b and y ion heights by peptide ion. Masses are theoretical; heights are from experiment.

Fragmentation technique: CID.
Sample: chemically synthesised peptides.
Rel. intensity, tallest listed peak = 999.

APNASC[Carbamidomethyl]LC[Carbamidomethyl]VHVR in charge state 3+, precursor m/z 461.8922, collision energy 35
169.097[51] b2|175.119[34] y1|206.127[17] y3 2+|255.661[34] y4 2+|274.187[51] y2|283.140[51] b3
335.676[17] y5 2+|354.177[102] b4|392.218[51] y6 2+|411.246[119] y3|441.209[119] b5|472.234[119] y7 2+
510.315[119] y4|515.750[525] y8 2+|551.268[305] y9 2+|555.745[119] b10 2+|601.240[34] b6|605.279[51] b11 2+
608.290[999] y10 2+|656.816[119] y11 2+|670.345[68] y5|714.324[17] b7|783.429[34] y6|943.460[17] y7

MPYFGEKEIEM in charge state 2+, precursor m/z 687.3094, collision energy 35
229.101[20] b2|279.101[100] y2|392.164[509] b3|427.199[30] b7 2+|491.731[50] y8 2+|521.228[30] y4
539.232[240] b4|548.263[130] b9 2+|573.263[100] y9 2+|596.254[60] b5|612.784[879] b10 2+|621.789[999] y10 2+
649.323[140] y5|725.296[250] b6|778.365[70] y6|835.387[639] y7|853.391[100] b7|982.455[609] y8
1095.518[789] b9|1145.518[290] y9|1224.561[340] b10|1242.571[130] y10

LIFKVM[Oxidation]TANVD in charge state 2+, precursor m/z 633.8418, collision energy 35
227.175[60] b2|233.113[30] y2|347.156[60] y3|374.244[20] b3|418.193[30] y4|425.249[20] b7 2+
460.767[30] b8 2+|502.339[80] b4|517.789[220] b9 2+|519.241[90] y5|520.758[60] y9 2+|567.323[949] b10 2+
577.300[90] y10 2+|601.407[999] b5|666.276[40] y6|748.443[170] b6|765.345[50] y7|849.490[70] b7
893.440[50] y8|920.527[210] b8|1034.570[130] b9|1040.508[190] y9

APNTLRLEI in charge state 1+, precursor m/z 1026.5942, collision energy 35
384.188[19] b4|497.272[58] b5|530.330[58] y4|643.414[96] y5|653.373[403] b6|744.461[115] y6
766.457[154] b7|858.504[250] y7|895.500[999] b8|955.557[38] y8

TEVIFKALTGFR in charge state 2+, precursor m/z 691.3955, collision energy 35
231.098[220] b2|322.187[20] y2|330.166[290] b3|332.692[10] y6 2+|379.209[100] y3|396.740[40] y7 2+
443.250[90] b4|470.274[120] y8 2+|480.257[150] y4|526.816[200] y9 2+|530.805[20] b10 2+|576.350[999] y10 2+
590.318[70] b5|593.341[280] y5|604.340[10] b11 2+|640.872[60] y11 2+|664.378[849] y6|718.413[20] b6
789.451[120] b7|792.473[500] y7|902.535[80] b8|939.541[839] y8|1003.582[70] b9|1052.625[270] y9
1151.693[90] y10|1207.672[20] b11

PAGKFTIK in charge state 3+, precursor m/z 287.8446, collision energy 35
147.113[126] y1|169.097[89] b2|177.610[51] b4 2+|181.126[13] y3 2+|226.119[38] b3|251.145[152] b5 2+
254.660[177] y4 2+|260.197[89] y2|301.668[25] b6 2+|318.708[25] y5 2+|347.218[316] y6 2+|354.214[114] b4
358.211[89] b7 2+|361.245[202] y3|382.737[999] y7 2+|508.313[51] y4

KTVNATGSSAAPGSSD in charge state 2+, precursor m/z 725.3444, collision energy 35
329.218[30] b3|462.183[919] y5|514.298[20] b5|533.220[120] y6|604.257[10] y7|615.346[70] b6
658.826[30] b15 2+|672.367[20] b7|691.289[20] y8|759.400[30] b8|835.343[30] y10|846.432[20] b9
917.469[120] b10|936.391[30] y11|988.506[999] b11|1121.471[10] y13|1229.612[10] b14

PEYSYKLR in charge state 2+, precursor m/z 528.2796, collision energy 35
175.119[30] y1|227.103[300] b2|288.203[60] y2|390.166[110] b3|415.232[280] y6 2+|416.298[100] y3
477.198[30] b4|479.753[140] y7 2+|579.361[140] y4|640.261[20] b5|666.393[340] y5|768.356[30] b6
829.457[999] y6|881.440[50] b7|958.499[140] y7